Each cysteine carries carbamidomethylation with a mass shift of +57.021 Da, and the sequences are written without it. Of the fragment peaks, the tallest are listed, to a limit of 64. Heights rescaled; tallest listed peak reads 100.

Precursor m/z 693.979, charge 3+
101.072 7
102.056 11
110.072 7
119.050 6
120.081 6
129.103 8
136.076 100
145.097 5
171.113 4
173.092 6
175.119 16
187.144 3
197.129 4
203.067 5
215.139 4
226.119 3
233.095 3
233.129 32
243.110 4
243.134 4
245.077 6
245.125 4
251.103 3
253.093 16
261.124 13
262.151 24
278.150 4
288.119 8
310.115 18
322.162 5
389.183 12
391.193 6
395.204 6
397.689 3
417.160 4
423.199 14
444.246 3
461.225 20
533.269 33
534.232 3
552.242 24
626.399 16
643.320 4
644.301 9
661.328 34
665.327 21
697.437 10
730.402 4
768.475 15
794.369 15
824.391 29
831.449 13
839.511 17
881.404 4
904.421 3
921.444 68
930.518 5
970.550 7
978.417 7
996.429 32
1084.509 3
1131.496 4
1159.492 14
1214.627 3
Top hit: DHGIELESDYPYQAAESR, 0.99
Mods: none
Formula: C89H130N24O34
Cleavages seen: 15 of 17
Precursor neutral mass: 2078.915 Da
Peak assignments: 175.119 (y1) | 262.151 (y2) | 391.193 (y3) | 533.269 (y5) | 661.328 (y6) | 824.391 (y7) | 921.444 (y8) | 461.225 (y8++) | 1084.509 (y9) | 253.093 (b2) | 310.115 (b3) | 423.199 (b4) | 552.242 (b5) | 665.327 (b6) | 794.369 (b7) | 397.689 (b7++) | 881.404 (b8) | 996.429 (b9) | 1159.492 (b10) | 245.125 (y2-NH3) | 643.320 (y6-H2O) | 644.301 (y6-NH3) | 322.162 (y6-H2O++) | 904.421 (y8-NH3) | 534.232 (b5-H2O) | 978.417 (b9-H2O) | 395.204 (a4) | 1131.496 (a10) | 171.113 (internal GI) | 203.067 (internal SD) | 215.139 (internal IE-CO) | 233.129 (internal YP-CO) | 243.134 (internal IE) | 261.124 (internal YP) | 288.119 (internal AES) | 389.183 (internal PYQ) | 101.072 (imm. Q) | 102.056 (imm. E) | 110.072 (imm. H) | 136.076 (imm. Y)

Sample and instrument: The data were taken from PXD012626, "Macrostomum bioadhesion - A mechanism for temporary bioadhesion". Material from Macrostomum lignano was analysed. The sample: strain: DV1; material: tail tissue; extract: deglycosylated. Digestion protease: trypsin. Fragment spectra were generated by HCD and measured on Q Exactive.